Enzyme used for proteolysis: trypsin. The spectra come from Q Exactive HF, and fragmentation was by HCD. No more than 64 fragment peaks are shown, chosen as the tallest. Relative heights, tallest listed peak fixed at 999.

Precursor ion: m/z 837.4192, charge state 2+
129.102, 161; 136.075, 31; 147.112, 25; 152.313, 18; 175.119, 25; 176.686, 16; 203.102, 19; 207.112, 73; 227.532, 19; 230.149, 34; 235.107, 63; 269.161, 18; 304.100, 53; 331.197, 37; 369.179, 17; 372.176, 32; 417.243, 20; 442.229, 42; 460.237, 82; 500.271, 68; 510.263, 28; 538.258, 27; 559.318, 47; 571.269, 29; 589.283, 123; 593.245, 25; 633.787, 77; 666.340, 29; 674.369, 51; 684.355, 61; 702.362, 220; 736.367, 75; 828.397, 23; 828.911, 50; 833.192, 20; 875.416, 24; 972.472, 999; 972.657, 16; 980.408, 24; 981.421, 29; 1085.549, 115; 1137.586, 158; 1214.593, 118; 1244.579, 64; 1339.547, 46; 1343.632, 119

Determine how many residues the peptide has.
It has 15 residues.

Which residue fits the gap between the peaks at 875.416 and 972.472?
Gap: 97.056 | Match: proline (P) | Residue mass: 97.053

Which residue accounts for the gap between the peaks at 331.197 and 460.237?
The step is 129.040; glutamate (E) has residue mass 129.043 and matches it.

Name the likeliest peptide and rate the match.
TTKEEIPNSDELAAR - 0.99

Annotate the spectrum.
ion	m/z
y9	972.472
b6	702.362
b5	589.283
y12	1343.632
y11	1214.593
y10	1085.549
b4	460.237
y13 2+	736.367
internal-KEEI	500.271
b6-H2O	684.355
a6	674.369
prec-NH3 2+	828.911
y5	559.318
b4-H2O	442.229
b3	331.197
internal-TK	230.149
internal-EEI	372.176
b5-H2O	571.269
y1	175.119
y8	875.416
b2	203.102

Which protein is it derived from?
Protein translocase subunit SecA (secA, A0ABY0UL38, Maribacter dokdonensis), residues 1042 to 1056.

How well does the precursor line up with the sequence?
Against the calculated m/z of 837.4207, the error is -1.8 ppm.

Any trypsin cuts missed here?
Missed cleavage count: 1; located after K3.